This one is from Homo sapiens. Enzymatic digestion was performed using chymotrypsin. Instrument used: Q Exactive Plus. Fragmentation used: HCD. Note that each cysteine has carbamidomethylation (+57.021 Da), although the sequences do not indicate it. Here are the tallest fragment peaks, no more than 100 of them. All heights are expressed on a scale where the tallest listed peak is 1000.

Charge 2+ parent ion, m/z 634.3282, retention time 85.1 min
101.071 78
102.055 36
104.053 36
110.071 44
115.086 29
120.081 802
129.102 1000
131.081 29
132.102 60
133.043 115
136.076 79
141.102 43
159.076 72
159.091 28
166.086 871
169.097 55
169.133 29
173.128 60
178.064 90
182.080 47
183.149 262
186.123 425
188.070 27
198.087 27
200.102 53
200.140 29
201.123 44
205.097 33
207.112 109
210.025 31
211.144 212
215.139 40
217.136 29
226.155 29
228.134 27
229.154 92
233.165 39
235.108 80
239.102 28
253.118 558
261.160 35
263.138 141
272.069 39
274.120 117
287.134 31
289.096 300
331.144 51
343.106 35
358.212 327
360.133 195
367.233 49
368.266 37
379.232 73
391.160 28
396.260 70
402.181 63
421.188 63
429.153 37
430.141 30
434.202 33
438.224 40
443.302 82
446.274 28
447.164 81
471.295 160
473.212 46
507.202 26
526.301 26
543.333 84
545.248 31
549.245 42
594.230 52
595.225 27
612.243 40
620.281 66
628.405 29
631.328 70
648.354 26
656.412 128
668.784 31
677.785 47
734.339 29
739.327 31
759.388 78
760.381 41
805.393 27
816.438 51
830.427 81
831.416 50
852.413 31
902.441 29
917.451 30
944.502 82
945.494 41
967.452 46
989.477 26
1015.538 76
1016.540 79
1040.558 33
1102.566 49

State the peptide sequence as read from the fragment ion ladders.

From precursor m/z 634.3282 and charge 2+, the neutral mass comes to 1266.642 Da.

y ions read from the C-terminal end; the starting point is water plus a proton (19.018):
y1 166.086: +147.068 = F
y2 253.118: +87.032 = S
y 612.243: +359.125 = residues not identified by this step
The last y ion falls 655.41 short of MH+, which corresponds to residues not identified by this step

The b series goes from the N-terminus, and its starting value is a proton (1.007):
b2 186.123: +185.116 = perhaps G + K (order unknown)
b4 396.260: +210.137 = perhaps L/I + P (order unknown)
b5 543.333: +147.073 = F
b6 656.412: +113.079 = L/I
b7 816.438: +160.026 = C(+57.02)
b8 944.502: +128.064 = Q
b9 1015.538: +71.036 = A
b10 1102.566: +87.028 = S
MH+ - H2O - last b ion: 147.07 = F

Reading, N- to C-terminus: [185.116][210.137]FLCQASF (unresolved stretches are given as masses). Any L could be I.

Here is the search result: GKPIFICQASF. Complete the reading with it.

185.116 Da is GK, whose residues add up to 185.116.
210.137 Da is PI, whose residues add up to 210.137.
Peptide mass: 1266.643 Da (calculated).

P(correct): 99%
Fragment annotation:
* 166.086 = y1
* 253.118 = y2
* 612.243 = y5
* 186.123 = b2
* 396.260 = b4
* 543.333 = b5
* 656.412 = b6
* 816.438 = b7
* 944.502 = b8
* 1015.538 = b9
* 1102.566 = b10
* 235.108 = y2-H2O
* 434.202 = y4-H2O
* 594.230 = y5-H2O
* 169.097 = b2-NH3
* 379.232 = b4-NH3
* 526.301 = b5-NH3
* 368.266 = a4
* 287.134 = internal QAS
* 358.212 = internal PIF
* 360.133 = internal CQA
* 402.181 = internal ICQ
* 421.188 = internal FIC
* 447.164 = internal CQAS
* 471.295 = internal PIFI
* 549.245 = internal FICQ
* 631.328 = internal PIFIC
* 759.388 = internal PIFICQ
* 101.071 = imm(Q)
* 120.081 = imm(F)
* 133.043 = imm(C(cam))
* 1016.540 = b9+i